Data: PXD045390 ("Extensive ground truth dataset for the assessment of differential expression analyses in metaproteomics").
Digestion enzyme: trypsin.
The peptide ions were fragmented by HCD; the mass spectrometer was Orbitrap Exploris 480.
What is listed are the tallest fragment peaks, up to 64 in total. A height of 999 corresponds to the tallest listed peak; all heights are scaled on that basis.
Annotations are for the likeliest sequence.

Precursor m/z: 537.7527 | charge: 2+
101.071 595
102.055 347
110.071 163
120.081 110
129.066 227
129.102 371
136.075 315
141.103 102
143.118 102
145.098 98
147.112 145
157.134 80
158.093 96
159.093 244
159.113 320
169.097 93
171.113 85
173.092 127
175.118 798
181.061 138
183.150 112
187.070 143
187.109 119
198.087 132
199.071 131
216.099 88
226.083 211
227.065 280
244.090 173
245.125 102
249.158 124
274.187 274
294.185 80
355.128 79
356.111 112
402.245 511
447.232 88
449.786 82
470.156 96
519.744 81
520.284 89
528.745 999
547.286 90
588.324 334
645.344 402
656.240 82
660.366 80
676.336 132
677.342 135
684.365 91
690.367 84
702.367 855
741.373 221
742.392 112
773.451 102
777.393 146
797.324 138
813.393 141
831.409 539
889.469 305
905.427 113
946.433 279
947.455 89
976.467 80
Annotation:
- 175.118: y1 +R
- 274.187: y2 +V
- 402.245: y3 +Q
- 588.324: y4 +W
- 645.344: y5 +G
- 702.367: y6 +G
- 831.409: y7 +E
- 946.433: y8 +D
- 244.090: b2 +QD
- 158.093: y1-NH3
- 813.393: y7-H2O
- 226.083: b2-H2O
- 227.065: b2-NH3
- 355.128: b3-H2O
- 356.111: b3-NH3
- 101.071: a1
- 216.099: a2
- 528.745: precursor-H2O^2+
- 187.070: internal EG
- 102.055: imm. E
- 159.093: imm. W
First choice: QDEGGWQVR
Chance of being right: 0.99
PTMs: none; Chemical formula: C45H67N15O16; Calculated monoisotopic mass: 1073.4890 Da; Share of listed intensity explained: 57%; Bond coverage: 8 of 8; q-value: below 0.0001; Stretches of unproven order: none